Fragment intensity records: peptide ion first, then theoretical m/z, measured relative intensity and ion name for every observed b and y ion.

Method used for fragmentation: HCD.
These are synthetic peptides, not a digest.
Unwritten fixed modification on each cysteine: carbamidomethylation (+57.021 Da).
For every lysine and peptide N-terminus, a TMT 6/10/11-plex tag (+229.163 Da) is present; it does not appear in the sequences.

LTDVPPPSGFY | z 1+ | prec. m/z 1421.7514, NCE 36
329.150 , 1 y2
343.254 , 8 b1
444.302 , 5 b2
559.329 , 100 b3
570.256 , 10 y5
658.397 , 14 b4
667.309 , 50 y6
755.450 , 7 b5
764.361 , 17 y7

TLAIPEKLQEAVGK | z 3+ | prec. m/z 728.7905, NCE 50
331.218 , 70 b1
376.276 , 13 y1
433.297 , 28 y2
444.302 , 86 b2
515.339 , 100 b3
532.366 , 11 y3
603.403 , 12 y4
606.392 , 2 b7++
628.423 , 25 b4
726.963 , 1 b9++
732.445 , 6 y5
854.518 , 3 b6
860.504 , 3 y6
927.577 , 2 y13++
973.588 , 3 y7

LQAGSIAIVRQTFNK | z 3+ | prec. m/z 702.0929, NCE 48
343.254 , 100 b1
376.276 , 62 y1
471.313 , 56 b2
490.319 , 25 y2
542.350 , 21 b3
599.371 , 27 b4
619.893 , 3 b10++
637.387 , 15 y3
653.396 , 3 y9++
686.403 , 65 b5
738.435 , 12 y4
799.488 , 30 b6
817.483 , 3 y13++
866.493 , 7 y5
870.525 , 33 b7
881.512 , 3 y14++
983.609 , 5 b8